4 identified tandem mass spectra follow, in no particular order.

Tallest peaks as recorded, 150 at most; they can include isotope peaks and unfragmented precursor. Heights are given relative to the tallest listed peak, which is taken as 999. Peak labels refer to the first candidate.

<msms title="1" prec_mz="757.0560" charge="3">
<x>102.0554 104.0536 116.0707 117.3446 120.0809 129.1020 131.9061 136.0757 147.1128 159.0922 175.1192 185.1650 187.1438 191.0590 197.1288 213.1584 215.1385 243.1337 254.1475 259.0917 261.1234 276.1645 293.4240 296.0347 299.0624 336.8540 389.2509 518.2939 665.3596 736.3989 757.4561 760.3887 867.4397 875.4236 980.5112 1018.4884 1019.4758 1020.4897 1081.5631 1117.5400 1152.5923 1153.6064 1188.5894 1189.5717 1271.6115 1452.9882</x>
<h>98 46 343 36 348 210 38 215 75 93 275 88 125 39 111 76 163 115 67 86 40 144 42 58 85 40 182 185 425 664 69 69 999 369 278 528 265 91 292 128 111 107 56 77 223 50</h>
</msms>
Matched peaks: 175.1192: y1 +R | 276.1645: y2 +T | 389.2509: y3 +I | 518.2939: y4 +E | 665.3596: y5 +F | 736.3989: y6 +A | 867.4397: y7 +M | 980.5112: y8 +L | 1081.5631: y9 +T | 1152.5923: y10 +A | 760.3887: b6 | 875.4236: b7 +D | 1018.4884: b8 +E(me) | 1117.5400: b9 +V | 1188.5894: b10 +A | 1271.6115: b11-H2O | 185.1650: int(LV-CO) | 187.1438: int(TL-CO) | 197.1288: int(TL-H2O) | 213.1584: int(LV) | 215.1385: int(TL) | 243.1337: int(EL) | 259.0917: int(DE(me)) | 102.0554: immonium E | 104.0536: immonium M | 120.0809: immonium F
Shortlist:
* DFRELVDE(me)VATLMAFEITR (confidence 90%)
Mass error: +0.1 ppm | Neutral mass: 2268.146 Da | Residues the ladder does not order: D1-V6

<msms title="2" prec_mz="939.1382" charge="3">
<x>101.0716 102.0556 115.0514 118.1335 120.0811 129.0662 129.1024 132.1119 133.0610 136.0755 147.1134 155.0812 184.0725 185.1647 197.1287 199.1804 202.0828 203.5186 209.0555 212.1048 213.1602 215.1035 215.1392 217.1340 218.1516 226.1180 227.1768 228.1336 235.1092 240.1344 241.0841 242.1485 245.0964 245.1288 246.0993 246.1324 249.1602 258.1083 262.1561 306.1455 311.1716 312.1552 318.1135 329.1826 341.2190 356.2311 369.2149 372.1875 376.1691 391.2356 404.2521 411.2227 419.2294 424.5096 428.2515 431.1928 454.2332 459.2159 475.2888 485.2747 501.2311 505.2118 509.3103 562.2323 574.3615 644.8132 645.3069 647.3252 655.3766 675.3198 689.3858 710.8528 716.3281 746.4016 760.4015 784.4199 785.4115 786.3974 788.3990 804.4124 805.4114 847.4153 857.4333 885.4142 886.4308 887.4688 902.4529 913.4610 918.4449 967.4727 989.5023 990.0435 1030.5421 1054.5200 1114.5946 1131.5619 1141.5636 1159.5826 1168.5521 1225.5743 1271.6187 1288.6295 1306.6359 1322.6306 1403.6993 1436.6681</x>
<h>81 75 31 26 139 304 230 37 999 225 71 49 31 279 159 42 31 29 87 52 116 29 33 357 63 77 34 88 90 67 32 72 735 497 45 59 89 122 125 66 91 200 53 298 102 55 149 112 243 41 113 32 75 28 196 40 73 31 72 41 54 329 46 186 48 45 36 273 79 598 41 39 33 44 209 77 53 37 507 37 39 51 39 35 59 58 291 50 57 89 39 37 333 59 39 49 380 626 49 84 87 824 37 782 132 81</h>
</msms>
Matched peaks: 147.1134: y1 +K | 218.1516: y2 +A | 404.2521: y4 +SV | 475.2888: y5 +A | 574.3615: y6 +V | 689.3858: y7 +D | 804.4124: y8 +D | 967.4727: y9 +Y | 1054.5200: y10 +S | 1168.5521: y11 +N | 1225.5743: y12 +G | 1322.6306: y13 +P | 1436.6681: y14 +N | 913.4610: y17²⁺ +YII | 129.0662: b2 +GA | 258.1083: b3 +E | 847.4153: b8 | 989.5023: b10 +AA | 129.1024: y1-H2O | 786.3974: y8-H2O | 716.3281: b7-H2O | 101.0716: a2 | 102.0556: immonium E | 120.0811: immonium F | 136.0755: immonium Y | 805.4114: y8 isotope
Shortlist:
* GAEFDTLLAAYIINPGNSYDDVASVAK isolated at M+1 (confidence 90%)
Neutral mass: 2814.393 Da (M+1 peak) | Residues the ladder does not order: G1-A2, F4-L8, Y11-I13, S24-V25

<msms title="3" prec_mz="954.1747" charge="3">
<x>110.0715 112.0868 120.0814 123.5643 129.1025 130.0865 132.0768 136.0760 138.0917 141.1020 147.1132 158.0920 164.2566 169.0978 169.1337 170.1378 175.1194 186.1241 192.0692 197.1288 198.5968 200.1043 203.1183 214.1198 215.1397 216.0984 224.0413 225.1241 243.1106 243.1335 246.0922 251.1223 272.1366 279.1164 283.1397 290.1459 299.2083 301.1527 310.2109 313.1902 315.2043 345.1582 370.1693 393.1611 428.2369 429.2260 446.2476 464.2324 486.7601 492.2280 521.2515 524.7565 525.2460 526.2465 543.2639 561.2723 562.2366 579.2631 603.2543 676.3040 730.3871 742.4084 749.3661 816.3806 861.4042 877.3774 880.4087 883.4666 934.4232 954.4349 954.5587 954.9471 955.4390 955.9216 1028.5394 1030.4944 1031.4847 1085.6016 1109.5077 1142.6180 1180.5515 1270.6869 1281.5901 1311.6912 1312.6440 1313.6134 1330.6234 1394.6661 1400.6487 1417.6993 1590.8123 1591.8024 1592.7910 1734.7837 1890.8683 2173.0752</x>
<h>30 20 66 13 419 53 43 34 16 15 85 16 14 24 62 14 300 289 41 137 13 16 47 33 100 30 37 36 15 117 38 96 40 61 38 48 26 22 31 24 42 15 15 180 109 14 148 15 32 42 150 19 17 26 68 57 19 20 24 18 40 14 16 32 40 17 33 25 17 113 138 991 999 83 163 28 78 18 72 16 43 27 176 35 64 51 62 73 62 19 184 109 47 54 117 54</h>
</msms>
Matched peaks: 175.1194: y1 +R | 521.2515: y4 +SMQ | 749.3661: y6 +LD | 880.4087: y7 +M | 1109.5077: y9 +TQ | 1180.5515: y10 +A | 1281.5901: y11 +T | 1394.6661: y12 +I | 1590.8123: y14 +PV | 243.1335: b2 +EL | 486.7601: b8²⁺ | 1085.6016: b9 +L | 1142.6180: b10 +G | 158.0920: y1-NH3 | 225.1241: b2-H2O | 883.4666: b7-H2O | 1270.6869: b23-H2O²⁺ | 215.1397: a2 | 283.1397: int(ATQ-H2O) | 299.2083: int(LGK) | 301.1527: int(ATQ) | 310.2109: int(PVI) | 112.0868: immonium R-NH3 | 1591.8024: y14 isotope
Shortlist:
* ELIKKC[+71.0371]N[+0.9840]ALGKPVITATQMLDSMQR (confidence 85%)
* anything else (confidence 15%)
Neutral mass: 2859.502 Da

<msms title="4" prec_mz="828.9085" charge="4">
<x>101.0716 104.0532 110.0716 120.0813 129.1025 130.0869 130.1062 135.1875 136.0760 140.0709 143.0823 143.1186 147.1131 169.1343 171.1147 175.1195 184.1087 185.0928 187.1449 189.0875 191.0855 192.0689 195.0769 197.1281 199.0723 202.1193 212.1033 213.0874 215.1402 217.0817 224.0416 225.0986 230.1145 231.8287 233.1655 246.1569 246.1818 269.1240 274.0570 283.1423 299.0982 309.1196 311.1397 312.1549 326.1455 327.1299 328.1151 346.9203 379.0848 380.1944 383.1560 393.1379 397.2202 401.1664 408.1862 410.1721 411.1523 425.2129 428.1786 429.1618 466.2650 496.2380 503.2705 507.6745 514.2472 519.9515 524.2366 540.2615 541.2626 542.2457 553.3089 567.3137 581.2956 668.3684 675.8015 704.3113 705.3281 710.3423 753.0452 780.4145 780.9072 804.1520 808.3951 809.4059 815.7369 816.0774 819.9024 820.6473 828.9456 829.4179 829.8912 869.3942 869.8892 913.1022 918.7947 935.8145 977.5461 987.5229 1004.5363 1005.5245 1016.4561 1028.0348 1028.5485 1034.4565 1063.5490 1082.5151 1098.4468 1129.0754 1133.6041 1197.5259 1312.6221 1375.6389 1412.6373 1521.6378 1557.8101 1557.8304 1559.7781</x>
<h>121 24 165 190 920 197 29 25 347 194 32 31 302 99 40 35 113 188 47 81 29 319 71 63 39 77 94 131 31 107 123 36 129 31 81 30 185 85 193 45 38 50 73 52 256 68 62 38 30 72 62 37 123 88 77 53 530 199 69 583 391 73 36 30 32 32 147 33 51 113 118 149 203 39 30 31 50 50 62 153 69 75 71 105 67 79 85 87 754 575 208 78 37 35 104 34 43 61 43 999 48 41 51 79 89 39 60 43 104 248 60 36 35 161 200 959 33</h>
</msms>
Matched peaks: 147.1131: y1 +K | 246.1818: y2 +V | 466.2650: y4 +GY | 581.2956: y5 +N(deam) | 710.3423: y6 +E | 809.4059: y7 +V | 1005.5245: y9 +PV | 503.2705: y9²⁺ | 1133.6041: y10 +K | 567.3137: y10²⁺ | 1557.8304: y15 | 519.9515: y15³⁺ | 918.7947: y25³⁺ | 230.1145: b2 +QT | 869.3942: b7 | 129.1025: y1-H2O | 130.0869: y1-NH3 | 987.5229: y9-H2O | 212.1033: b2-H2O | 213.0874: b2-NH3 | 327.1299: b3-H2O | 328.1151: b3-NH3 | 428.1786: b4-H2O | 429.1618: b4-NH3 | 541.2626: b5-H2O | 542.2457: b5-NH3 | 101.0716: a1 | 202.1193: a2 | 169.1343: int(VP-CO) | 187.1449: int(TI-CO) | 189.0875: int(TS) | 197.1281: int(VP) | 199.0723: int(TD-H2O) | 215.1402: int(TI) | 217.0817: int(TD) | 225.0986: int(SH) | 269.1240: int(PGN) | 283.1423: int(YF-CO) | 311.1397: int(YF) | 326.1455: int(TSH) | 401.1664: int(VEN(deam)G) | 425.2129: int(PGNGV) | 553.3089: int(PGNGVK) | 104.0532: immonium M | 110.0716: immonium H | 120.0813: immonium F | 136.0760: immonium Y | 130.1062: y1-H2O isotope
Shortlist:
* QTDTIYFTSHM(ox)DTVVPGNGVKPVVEN(deam)GYVK (confidence 85%)
* anything else (confidence 15%)
Mass error: +0.9 ppm | Neutral mass: 3311.605 Da | Residues the ladder does not order: Q1-T2, D3-I5, Y6-F7, T8-V15, P16-V20, P22-V23, G27-Y28

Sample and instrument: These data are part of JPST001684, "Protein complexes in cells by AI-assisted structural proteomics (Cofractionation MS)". The sample under study is from Bacillus subtilis subsp. subtilis str. 168. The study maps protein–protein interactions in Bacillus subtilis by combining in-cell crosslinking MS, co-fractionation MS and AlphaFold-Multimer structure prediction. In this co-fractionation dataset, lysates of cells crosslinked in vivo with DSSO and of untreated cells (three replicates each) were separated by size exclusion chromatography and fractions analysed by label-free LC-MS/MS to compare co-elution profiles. Protease used: trypsin. Run on Q Exactive.